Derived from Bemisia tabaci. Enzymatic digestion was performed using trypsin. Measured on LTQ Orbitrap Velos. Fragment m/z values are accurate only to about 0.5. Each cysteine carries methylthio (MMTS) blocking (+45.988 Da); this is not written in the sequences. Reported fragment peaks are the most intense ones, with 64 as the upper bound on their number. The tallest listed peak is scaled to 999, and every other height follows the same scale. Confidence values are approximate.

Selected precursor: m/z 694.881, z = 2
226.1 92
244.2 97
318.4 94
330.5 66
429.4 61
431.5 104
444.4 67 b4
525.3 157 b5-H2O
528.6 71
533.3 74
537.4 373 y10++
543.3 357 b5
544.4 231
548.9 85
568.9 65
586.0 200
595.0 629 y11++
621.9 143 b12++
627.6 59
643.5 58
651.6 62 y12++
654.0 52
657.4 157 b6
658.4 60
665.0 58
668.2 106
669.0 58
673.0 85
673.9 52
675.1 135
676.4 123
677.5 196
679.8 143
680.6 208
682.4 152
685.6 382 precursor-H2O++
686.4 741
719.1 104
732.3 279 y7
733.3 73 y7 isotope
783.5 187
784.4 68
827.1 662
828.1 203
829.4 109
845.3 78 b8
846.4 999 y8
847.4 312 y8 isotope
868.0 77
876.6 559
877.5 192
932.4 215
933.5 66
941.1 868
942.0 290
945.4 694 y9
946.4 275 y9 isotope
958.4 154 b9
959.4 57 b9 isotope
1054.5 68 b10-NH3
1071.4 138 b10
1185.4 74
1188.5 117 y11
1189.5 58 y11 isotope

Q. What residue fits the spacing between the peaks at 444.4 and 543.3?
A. The gap is 98.9, which matches valine (V), residue mass 99.1.

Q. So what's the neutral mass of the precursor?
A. Result 1387.747 Da; calc: (m/z − 1.00728) × 2.

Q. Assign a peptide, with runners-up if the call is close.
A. SIDKVNGMLLNGK (prob. 99%)